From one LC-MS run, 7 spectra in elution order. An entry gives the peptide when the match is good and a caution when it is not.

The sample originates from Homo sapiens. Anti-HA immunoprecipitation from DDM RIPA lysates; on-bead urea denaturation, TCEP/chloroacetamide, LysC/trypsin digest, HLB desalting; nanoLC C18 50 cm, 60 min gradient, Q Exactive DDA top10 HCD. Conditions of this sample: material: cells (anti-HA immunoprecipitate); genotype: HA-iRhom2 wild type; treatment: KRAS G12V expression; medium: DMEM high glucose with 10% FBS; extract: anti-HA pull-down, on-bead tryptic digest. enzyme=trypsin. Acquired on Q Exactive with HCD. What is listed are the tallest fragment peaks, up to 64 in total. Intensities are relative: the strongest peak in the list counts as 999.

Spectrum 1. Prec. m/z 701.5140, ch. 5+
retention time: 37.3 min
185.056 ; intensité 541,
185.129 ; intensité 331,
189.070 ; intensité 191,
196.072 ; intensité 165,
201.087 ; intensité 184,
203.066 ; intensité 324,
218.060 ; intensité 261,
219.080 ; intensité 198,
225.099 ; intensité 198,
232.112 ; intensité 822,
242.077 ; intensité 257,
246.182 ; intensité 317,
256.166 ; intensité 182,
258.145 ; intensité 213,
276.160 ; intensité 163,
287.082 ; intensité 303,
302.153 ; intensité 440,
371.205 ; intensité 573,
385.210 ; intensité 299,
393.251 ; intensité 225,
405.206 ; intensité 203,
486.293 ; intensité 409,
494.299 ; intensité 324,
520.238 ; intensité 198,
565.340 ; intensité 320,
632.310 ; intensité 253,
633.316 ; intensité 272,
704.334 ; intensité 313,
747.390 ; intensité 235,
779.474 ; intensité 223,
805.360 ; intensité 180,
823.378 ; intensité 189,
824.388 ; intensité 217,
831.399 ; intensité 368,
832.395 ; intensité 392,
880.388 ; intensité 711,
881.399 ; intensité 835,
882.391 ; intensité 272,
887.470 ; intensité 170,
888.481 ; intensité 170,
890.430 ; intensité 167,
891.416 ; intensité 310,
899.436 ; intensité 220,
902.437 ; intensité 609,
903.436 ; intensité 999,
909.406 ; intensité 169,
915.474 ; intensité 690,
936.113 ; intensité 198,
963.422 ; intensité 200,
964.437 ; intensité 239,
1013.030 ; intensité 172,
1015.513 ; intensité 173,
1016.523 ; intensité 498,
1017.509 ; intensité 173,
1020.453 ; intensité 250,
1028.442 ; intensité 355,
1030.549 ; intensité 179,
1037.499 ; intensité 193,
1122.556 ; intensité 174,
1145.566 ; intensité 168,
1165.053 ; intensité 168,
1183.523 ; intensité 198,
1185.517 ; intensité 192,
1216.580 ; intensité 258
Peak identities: y2 +VK 246.182; y3 +F 393.251; y4 +T 494.299; y5 +A 565.340; y7 +TL 779.474; y17²⁺ 1013.030; y20²⁺ +SGC(cam) 1165.053; b2 +DS 203.066; b2-H2O 185.056; b3-H2O 242.077
Best match: DSGC(cam)C(cam)VQNDHSGC(cam)IQTQRKDC(cam)SETLATFVK picked at isotope +2
Certainty: 85%

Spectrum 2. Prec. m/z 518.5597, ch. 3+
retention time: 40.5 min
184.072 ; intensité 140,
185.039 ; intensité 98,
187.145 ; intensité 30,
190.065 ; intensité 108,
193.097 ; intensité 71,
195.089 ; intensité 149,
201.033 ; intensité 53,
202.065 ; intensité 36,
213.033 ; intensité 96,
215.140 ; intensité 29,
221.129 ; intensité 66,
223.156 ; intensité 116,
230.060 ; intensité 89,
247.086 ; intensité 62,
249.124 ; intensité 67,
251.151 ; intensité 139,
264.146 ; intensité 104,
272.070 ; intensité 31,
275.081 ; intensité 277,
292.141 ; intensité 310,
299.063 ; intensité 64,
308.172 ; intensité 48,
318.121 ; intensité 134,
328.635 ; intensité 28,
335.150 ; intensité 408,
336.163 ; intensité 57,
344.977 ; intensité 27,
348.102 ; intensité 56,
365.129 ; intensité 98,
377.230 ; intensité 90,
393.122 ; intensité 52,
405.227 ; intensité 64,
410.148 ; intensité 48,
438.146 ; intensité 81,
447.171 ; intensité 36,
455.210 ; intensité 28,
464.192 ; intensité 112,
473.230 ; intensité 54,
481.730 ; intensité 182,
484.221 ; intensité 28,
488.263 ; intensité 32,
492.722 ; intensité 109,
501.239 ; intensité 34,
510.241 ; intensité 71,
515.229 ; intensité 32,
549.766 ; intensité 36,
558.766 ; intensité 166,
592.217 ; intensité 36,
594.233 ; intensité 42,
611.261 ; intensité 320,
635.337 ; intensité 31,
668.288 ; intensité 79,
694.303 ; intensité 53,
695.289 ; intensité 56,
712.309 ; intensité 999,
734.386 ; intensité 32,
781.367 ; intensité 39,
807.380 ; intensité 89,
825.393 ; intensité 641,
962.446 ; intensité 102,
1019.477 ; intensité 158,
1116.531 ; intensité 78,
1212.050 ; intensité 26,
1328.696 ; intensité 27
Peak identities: y2 +C(cam)R 335.150; y3 +E 464.192; y4 +F 611.261; y5 +T 712.309; y6 +L 825.393; y7 +H 962.446; y7²⁺ 481.730; y8 +G 1019.477; y8²⁺ 510.241; y9 +P 1116.531; y9²⁺ 558.766; b2 +(cam)-C(cam)G 275.081; b3 +Y 438.146; b5 +PG 592.217; y2-NH3 318.121; y4-NH3 594.233; y5-H2O 694.303; y5-NH3 695.289; y6-H2O 807.380; y8-H2O²⁺ 501.239; y9-H2O²⁺ 549.766; a1 190.065; a2 247.086; a3 410.148; int LT-CO 187.145; int GH 195.089; int LT 215.140; int TF-CO 221.129; int HL-CO 223.156; int TF 249.124; int HL 251.151; int PGH 292.141; int GHL 308.172; int PGHL 405.227
Best match: (cam)-C(cam)GYPGHLTFEC(cam)R
Certainty: 75%

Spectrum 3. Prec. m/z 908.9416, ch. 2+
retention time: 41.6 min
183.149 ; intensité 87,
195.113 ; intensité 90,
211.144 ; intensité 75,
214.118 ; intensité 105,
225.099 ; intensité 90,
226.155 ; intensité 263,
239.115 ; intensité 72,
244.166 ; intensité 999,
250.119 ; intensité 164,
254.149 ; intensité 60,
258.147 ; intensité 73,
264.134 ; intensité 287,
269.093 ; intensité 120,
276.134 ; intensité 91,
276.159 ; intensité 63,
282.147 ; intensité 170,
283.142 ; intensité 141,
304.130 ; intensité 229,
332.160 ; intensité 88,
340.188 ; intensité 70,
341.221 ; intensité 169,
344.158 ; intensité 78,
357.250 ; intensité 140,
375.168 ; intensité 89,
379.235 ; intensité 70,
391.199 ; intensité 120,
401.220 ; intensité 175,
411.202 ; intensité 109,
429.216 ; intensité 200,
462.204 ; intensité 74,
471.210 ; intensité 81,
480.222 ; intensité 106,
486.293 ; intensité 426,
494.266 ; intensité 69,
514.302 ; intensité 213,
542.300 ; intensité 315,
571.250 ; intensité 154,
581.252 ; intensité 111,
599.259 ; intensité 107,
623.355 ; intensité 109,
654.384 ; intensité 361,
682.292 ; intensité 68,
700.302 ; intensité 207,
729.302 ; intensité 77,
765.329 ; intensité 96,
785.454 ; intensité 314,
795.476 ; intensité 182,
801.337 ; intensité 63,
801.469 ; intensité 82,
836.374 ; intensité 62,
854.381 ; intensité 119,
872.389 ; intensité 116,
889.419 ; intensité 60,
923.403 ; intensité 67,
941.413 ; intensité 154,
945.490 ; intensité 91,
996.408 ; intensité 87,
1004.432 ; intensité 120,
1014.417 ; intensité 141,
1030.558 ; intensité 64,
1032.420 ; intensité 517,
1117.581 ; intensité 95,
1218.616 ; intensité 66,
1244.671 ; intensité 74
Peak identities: y2 +PK 244.166; y3 +L 357.250; y7 785.454; y8 +C(cam) 945.490; y10 +TA 1117.581; y11 +T 1218.616; b4 462.204; b5 +H 599.259; b6 +T 700.302; b8 +TA 872.389; b9 +C(cam) 1032.420; y2-H2O 226.155; b5-H2O 581.252; b6-H2O 682.292; b8-H2O 854.381; b9-H2O 1014.417; a9 1004.432; int PPS-H2O 264.134; int PPS 282.147; int PSF 332.160; int AHTT 411.202; int PPSF 429.216; int PPSFL 542.300
Best match: TW(diox)AAHTTAC(cam)PPSFLPK
Certainty: 85%

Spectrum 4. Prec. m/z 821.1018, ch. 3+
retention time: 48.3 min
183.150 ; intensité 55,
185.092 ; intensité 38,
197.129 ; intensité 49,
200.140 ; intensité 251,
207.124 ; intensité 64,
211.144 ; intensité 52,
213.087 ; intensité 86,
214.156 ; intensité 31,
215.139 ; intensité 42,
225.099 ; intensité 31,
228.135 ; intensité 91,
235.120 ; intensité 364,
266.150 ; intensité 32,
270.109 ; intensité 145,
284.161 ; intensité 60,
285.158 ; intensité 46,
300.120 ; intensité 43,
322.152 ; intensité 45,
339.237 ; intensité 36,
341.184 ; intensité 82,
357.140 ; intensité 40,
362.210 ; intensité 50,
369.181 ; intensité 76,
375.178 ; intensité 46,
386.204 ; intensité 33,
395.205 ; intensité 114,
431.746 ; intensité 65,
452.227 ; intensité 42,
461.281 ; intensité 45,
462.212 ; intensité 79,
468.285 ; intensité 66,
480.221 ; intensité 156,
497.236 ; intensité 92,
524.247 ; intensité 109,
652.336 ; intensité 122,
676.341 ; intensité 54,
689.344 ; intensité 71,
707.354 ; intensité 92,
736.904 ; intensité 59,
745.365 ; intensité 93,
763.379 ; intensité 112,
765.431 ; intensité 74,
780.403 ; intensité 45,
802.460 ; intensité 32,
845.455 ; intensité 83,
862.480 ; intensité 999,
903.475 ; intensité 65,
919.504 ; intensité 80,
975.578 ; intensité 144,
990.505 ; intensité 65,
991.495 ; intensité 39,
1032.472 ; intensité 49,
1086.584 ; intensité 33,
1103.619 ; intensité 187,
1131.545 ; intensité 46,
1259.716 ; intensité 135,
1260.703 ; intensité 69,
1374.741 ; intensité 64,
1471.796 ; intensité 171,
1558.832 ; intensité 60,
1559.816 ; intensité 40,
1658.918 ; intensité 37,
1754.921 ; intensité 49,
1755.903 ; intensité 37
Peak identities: y3 +YGR 395.205; y4 +E 524.247; y5 +K 652.336; y6 +L 765.431; y7 +P 862.480; y7²⁺ 431.746; y8 +I 975.578; y9 +Q 1103.619; y11 +GV 1259.716; y12 +D 1374.741; y13 +P 1471.796; y14 +S 1558.832; b2 +(cam)-GI 228.135; b7 707.354; b9 +PV 903.475; b10 +S 990.505; y7-NH3 845.455; y9-NH3 1086.584; b7-H2O 689.344; a2 200.140; int IP-CO 183.150; int SP 185.092; int PV 197.129; int PH-CO 207.124; int IP 211.144; int PD 213.087; int HS 225.099; int PH 235.120; int SPV-H2O 266.150; int PDG 270.109; int SPV 284.161; int GVQ 285.158; int SPD 300.120; int PHS 322.152; int PLK 339.237; int SPDG 357.140; int PDGV 369.181; int PLKE 468.285; int PHSAS 480.221; int PDGVQ 497.236
Best match: (cam)-GIPHSASPVSPDGVQIPLKEYGR
Certainty: 70%

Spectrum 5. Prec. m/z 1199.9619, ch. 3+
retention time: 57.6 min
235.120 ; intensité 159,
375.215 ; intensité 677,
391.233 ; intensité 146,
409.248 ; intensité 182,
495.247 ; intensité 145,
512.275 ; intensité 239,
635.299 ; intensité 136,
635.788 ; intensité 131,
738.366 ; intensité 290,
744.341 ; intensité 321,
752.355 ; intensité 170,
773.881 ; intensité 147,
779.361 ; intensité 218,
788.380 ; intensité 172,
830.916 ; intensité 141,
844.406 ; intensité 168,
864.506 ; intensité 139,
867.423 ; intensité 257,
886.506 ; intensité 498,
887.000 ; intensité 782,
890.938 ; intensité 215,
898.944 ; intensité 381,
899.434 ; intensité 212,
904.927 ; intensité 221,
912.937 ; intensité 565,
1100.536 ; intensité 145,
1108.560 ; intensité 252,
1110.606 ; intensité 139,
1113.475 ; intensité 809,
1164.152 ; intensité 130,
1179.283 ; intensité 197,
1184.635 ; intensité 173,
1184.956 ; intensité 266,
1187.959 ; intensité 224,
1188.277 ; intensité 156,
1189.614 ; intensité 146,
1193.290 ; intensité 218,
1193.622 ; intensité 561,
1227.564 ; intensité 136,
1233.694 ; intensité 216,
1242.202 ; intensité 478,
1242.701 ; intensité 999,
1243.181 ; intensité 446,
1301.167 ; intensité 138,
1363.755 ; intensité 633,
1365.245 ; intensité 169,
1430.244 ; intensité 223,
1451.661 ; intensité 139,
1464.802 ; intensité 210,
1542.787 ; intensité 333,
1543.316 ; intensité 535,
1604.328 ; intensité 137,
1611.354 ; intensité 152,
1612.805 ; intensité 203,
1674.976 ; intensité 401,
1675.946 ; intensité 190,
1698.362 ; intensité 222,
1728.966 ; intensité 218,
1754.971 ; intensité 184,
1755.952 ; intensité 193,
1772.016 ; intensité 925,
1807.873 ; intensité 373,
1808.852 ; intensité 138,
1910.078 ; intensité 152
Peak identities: y10 1110.606; y13 +PGV 1363.755; y14 +T 1464.802; y16 +PL 1674.976; y17 +P 1772.016; y17²⁺ 886.506; y22²⁺ 1164.152; y23²⁺ +R 1242.202; y25²⁺ +MD 1365.245; y28²⁺ +PEE 1542.787; b3 +AFR 375.215; b4 +H 512.275; b6 +PE 738.366; b7 +E 867.423; b9 +MD 1113.475; b10²⁺ +R 635.299; b12²⁺ +PH 752.355; b14²⁺ +AP(ox) 844.406; b15²⁺ +H 912.937; y17-NH3 1754.971; y23-NH3²⁺ 1233.694; b4-NH3 495.247; b13-NH3²⁺ 779.361; prec-H2O³⁺ 1193.290; prec-NH3³⁺ 1193.622; int HP 235.120; int PPLT 409.248; y17²⁺+i 887.000; y23²⁺+i 1242.701
Best match: AFRHPEEMDRPHAP(ox)HPPLTPGVLSLTSFTSVR picked at isotope +2
Certainty: 60%
Other possibilities: AFRHPEEMDRPHAPH(ox)PPLTPGVLSLTSFTSVR picked at isotope +2 [20%]
The site of the modification is ambiguous.

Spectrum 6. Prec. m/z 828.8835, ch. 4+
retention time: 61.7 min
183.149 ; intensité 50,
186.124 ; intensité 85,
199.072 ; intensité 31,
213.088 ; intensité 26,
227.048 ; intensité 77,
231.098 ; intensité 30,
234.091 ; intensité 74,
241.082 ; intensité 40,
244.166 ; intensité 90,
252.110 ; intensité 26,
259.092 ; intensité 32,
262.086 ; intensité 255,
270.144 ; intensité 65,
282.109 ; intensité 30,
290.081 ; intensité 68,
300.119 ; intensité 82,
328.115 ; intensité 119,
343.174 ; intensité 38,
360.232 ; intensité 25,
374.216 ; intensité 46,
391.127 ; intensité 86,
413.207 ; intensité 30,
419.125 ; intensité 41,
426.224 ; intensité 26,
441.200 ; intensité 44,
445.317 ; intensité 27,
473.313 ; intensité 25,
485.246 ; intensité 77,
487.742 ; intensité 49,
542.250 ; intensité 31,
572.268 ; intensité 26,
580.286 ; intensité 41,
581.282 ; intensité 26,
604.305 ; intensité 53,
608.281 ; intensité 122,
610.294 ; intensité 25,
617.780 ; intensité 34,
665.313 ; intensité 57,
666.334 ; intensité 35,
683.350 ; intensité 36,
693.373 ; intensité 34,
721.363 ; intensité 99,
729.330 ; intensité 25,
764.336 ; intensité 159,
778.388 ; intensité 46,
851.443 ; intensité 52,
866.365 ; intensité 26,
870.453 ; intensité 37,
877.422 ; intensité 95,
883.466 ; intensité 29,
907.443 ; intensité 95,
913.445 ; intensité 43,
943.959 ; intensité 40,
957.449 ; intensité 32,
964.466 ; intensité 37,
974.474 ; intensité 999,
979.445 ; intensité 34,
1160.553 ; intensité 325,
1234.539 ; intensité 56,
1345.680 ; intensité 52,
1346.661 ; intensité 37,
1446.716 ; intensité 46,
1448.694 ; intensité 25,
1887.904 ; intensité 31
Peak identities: y3 +QAR 374.216; y5 +TE 604.305; y6 +C(cam) 764.336; y7 +I 877.422; y8 +P 974.474; y8²⁺ 487.742; y9 +W 1160.553; y10 +K(cam) 1345.680; y11 +T 1446.716; y15²⁺ 943.959; b2 +TC(cam) 262.086; b3 +E 391.127; y4-H2O 485.246; y8-NH3 957.449; y9-NH3²⁺ 572.268; a2 234.091; int PD 213.088; int TE 231.098; int EE-H2O 241.082; int EE 259.092; int C(cam)E 290.081; int PDD 328.115; int C(cam)EE 419.125; int PDDI 441.200; int PDDIT 542.250; int PIC(cam)TEQ 729.330
Best match: TC(cam)EEPASSGAHIWPDDITK(cam)WPIC(cam)TEQAR
Certainty: 40%

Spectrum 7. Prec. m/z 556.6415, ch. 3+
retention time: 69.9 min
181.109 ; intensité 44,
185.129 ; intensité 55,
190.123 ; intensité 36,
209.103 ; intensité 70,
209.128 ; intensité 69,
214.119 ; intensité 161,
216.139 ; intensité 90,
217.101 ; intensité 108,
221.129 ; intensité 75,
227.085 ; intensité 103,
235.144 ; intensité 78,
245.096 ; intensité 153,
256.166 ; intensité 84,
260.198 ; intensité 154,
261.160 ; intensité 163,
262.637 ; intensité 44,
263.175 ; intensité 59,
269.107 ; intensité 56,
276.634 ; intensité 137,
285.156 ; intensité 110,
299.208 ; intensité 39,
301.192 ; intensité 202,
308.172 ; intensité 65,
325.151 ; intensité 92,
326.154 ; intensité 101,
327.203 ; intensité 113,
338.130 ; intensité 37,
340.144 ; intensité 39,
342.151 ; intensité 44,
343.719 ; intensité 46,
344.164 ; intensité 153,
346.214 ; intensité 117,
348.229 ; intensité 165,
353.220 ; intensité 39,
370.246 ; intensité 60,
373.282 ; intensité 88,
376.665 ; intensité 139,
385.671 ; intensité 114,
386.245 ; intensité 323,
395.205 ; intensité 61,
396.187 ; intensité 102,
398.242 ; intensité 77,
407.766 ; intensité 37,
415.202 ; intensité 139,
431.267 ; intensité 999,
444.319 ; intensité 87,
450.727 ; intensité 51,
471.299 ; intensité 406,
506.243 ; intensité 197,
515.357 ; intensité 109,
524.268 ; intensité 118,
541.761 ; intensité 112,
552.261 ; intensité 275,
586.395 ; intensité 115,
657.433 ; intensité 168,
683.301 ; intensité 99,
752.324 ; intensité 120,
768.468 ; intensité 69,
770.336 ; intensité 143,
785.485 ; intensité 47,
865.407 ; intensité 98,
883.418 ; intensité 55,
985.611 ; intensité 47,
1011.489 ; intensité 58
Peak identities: y2 +LK 260.198; y3 +L 373.282; y4 +A 444.319; y5 +A 515.357; y6 +A 586.395; y7 +A 657.433; y8 +Q 785.485; y10 +SL 985.611; b2 +(+26)-MS 245.096; b3 +V 344.164; b4 +A 415.202; b5 +H 552.261; b5²⁺ 276.634; b6 +M 683.301; b6²⁺ 342.151; b7 +S 770.336; b7²⁺ 385.671; b8 +L 883.418; b9²⁺ +Q 506.243; b10²⁺ +A 541.761; y8-NH3 768.468; b2-H2O 227.085; b3-H2O 326.154; b7-H2O 752.324; b7-H2O²⁺ 376.665; b8-H2O 865.407; a2 217.101; a5 524.268; int AH-CO 181.109; int AL 185.129; int AH 209.103; int AAA 214.119; int AAL 256.166; int HM 269.107; int AAAA 285.156; int VAH 308.172; int AAAL 327.203; int AHM 340.144; int SVAH 395.205
Best match: (+26)-MSVAHMSLQAAAALLK
Certainty: 70%